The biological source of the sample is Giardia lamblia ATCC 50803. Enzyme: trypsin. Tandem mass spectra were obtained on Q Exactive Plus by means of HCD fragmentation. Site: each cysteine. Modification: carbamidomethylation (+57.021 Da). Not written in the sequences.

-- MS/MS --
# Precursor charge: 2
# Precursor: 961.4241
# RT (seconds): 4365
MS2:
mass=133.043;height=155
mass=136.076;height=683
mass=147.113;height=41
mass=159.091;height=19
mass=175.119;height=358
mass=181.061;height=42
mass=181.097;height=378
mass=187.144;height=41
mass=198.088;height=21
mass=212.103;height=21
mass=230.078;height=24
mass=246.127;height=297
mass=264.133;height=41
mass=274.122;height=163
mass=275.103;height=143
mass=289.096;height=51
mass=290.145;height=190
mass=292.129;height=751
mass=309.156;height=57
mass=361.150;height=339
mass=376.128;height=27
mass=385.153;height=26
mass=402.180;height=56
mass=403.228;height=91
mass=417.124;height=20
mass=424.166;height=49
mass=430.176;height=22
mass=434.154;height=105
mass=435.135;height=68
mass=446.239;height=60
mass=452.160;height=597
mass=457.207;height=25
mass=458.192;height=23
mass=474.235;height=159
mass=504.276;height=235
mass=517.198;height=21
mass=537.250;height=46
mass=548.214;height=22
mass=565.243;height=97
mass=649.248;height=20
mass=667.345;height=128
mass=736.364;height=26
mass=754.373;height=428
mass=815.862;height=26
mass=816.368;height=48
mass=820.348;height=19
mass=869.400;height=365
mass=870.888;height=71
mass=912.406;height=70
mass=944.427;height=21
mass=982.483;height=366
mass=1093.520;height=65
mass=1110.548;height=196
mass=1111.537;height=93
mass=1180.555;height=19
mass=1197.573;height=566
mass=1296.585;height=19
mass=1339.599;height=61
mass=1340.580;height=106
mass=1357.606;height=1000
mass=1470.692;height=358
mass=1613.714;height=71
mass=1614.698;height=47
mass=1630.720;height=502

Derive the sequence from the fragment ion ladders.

Taking the precursor at m/z 961.4241 with its charge of 2+, we get a neutral mass of 1920.834 Da.

y series | from C-terminus | start H2O + H+ (19.018):
y1 175.119: +156.101 = R
y2 290.145: +115.026 = D
y3 403.228: +113.083 = L/I
y4 504.276: +101.048 = T
y5 667.345: +163.069 = Y
y6 754.373: +87.028 = S
y7 869.400: +115.027 = D
y8 982.483: +113.083 = L/I
y9 1110.548: +128.065 = Q
y10 1197.573: +87.025 = S
y11 1357.606: +160.033 = C(+57.02)
y12 1470.692: +113.086 = L/I
y13 1630.720: +160.028 = C(+57.02)
Taking the last y ion from MH+ leaves 291.12 = perhaps Q + Y (order unknown)

b series, read from the N-terminus, beginning at a proton (1.007):
b2 292.129: +291.122 = perhaps Q + Y (order unknown)
b3 452.160: +160.031 = C(+57.02)
b4 565.243: +113.083 = L/I

These singly charged ions give only part of the sequence: <gap 291.122>CLCSQLDSYTLDR. Mass does not tell L from I, so L stands for either.

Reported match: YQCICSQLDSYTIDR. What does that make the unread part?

Gap 291.122 -> YQ (291.122)
Whole peptide: calculated 1920.835 Da, measured 1920.834.

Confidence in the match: 99%
Peak identities:
imm(C(cam))	133.043
imm(Y)	136.076
y1	175.119
a2	264.133
b2-H2O	274.122
b2-NH3	275.103
int QC	289.096
y2	290.145
b2	292.129
int CSQ	376.128
int QCI	402.180
y3	403.228
a3	424.166
b3-H2O	434.154
b3-NH3	435.135
b3	452.160
y4	504.276
a4	537.250
b4-NH3	548.214
b4	565.243
y5	667.345
y6-H2O	736.364
y6	754.373
y13 2+	815.862
y13 2+ isotope	816.368
y7	869.400
y14-H2O 2+	870.888
y8	982.483
y9-NH3	1093.520
y9	1110.548
y10-NH3	1180.555
y10	1197.573
y11-H2O	1339.599
y11-NH3	1340.580
y11	1357.606
y12	1470.692
b13-H2O	1614.698
y13	1630.720